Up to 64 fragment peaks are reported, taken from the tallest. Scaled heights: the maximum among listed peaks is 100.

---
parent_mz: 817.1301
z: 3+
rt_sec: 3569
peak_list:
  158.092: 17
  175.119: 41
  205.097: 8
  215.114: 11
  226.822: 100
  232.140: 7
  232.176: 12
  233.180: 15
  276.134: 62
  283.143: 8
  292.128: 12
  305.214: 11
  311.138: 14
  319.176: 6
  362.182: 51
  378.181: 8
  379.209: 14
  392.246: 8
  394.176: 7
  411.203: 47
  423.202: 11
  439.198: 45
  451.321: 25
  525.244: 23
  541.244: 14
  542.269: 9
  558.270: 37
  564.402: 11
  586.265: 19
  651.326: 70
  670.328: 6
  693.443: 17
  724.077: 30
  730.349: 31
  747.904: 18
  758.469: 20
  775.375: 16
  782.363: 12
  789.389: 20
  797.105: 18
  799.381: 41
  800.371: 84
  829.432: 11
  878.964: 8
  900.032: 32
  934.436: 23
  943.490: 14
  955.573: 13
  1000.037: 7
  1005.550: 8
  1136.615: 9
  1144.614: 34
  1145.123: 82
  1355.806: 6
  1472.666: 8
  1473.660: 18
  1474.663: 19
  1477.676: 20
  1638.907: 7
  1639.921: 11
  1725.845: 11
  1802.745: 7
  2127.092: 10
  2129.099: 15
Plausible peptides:
* (tmtpro)-SSGDPADQK(tmtpro)YVELK(tmtpro): 0.99
Elemental formula: C90[13C]21H180N20[15N]6O34; Theoretical neutral mass: 2448.3682 Da; Matched intensity: 21%; Bond coverage: 8 of 13; Measured neutral mass: 2448.368 Da; Order taken from the database: S2-D4, P5-D7, Q8-K9
Matched peaks: 305.214 [cleaved tag]; 392.246 [b1]; 451.321 [y1]; 564.402 [y2]; 651.326 [b4]; 693.443 [y3]; 747.904 [b9(2+)]; 758.469 [y7(2+)]; 829.432 [b10(2+)]; 878.964 [b11(2+)]; 900.032 [y10(2+)]; 934.436 [b7]; 943.490 [b12(2+)]; 955.573 [y5]; 1000.037 [b13(2+)]

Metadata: Proteins were subjected to digestion with trypsin. These spectra were measured on Orbitrap Fusion Lumos.